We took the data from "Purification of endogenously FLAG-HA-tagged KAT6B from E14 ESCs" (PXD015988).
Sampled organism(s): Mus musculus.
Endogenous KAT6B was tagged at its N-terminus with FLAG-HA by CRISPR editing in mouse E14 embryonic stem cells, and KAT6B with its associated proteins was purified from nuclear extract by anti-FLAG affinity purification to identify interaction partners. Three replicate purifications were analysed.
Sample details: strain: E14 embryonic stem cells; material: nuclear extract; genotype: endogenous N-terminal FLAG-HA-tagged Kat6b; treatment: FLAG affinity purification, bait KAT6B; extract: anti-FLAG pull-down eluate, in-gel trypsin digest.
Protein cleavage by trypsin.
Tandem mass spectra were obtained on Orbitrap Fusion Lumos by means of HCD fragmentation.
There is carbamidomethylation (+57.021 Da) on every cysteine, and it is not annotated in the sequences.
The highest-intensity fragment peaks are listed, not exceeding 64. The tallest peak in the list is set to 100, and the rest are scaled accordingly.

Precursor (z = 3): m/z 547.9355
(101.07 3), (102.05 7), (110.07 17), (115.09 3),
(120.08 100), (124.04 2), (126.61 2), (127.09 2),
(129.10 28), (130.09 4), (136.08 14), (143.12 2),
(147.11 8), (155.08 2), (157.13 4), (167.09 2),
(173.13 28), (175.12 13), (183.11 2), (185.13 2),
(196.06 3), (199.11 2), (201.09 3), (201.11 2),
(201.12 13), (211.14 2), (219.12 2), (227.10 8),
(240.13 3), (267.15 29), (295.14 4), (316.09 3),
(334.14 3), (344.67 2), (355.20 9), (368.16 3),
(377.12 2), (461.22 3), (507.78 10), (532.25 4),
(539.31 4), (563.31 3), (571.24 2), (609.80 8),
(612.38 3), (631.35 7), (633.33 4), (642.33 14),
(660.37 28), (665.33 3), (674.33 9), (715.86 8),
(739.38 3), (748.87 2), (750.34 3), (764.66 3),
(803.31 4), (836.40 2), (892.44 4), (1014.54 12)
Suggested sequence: FFEGM[Oxidation]PEKPSTTVR [90%]
Modified residues: oxidation on M5; Theoretical neutral mass: 1640.7868 Da; Protein: DNA mismatch repair protein Msh2 (Msh2, P43247); Location: 22-35; Precursor neutral mass: 1640.785 Da; Order not shown by the fragments: G4-M5, P6-K8, S10-V13
Fragment ions: 120.08 is imm. F, 267.15 is a2, 173.13 is internal-TV-CO, 660.37 is y6, 642.33 is y12-CH4SO^2, 175.12 is y1, 201.12 is internal-TV, 1014.54 is y9, 507.78 is y9^2, 674.33 is y12^2, 355.20 is internal-PEK, 227.10 is internal-PE, 609.80 is y11^2, 102.05 is imm. E, 295.14 is b2, 563.31 is y5, 334.14 is internal-FEG, 665.33 is y12-H2O^2, 199.11 is internal-PE-CO, 183.11 is internal-TV-H2O